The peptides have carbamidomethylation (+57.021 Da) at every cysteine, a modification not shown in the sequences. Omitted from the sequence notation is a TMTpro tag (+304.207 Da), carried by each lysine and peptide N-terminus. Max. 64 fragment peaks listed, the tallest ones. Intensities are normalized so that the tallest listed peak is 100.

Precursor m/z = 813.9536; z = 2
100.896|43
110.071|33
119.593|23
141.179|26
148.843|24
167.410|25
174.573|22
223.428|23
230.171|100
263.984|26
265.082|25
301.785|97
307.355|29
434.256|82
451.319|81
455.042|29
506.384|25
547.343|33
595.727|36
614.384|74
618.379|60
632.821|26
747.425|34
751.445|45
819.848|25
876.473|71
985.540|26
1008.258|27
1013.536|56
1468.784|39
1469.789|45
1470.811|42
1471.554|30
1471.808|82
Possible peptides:
- ELAEEHYK | 0.99
Mods: only the fixed ones; Precursor error: +1.0 ppm; Precursor neutral mass: 1625.893 Da
Fragment annotation: 110.071: imm(H); 434.256: b1; 451.319: y1; 547.343: b2; 614.384: y2; 618.379: b3; 747.425: b4; 751.445: y3; 876.473: b5; 1013.536: b6

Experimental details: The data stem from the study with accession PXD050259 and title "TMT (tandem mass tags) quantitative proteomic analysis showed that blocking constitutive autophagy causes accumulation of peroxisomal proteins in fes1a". Sample from Arabidopsis thaliana. Proteins were proteolysed with trypsin. The fragmentation method was HCD, and the measurements were made on Q Exactive HF.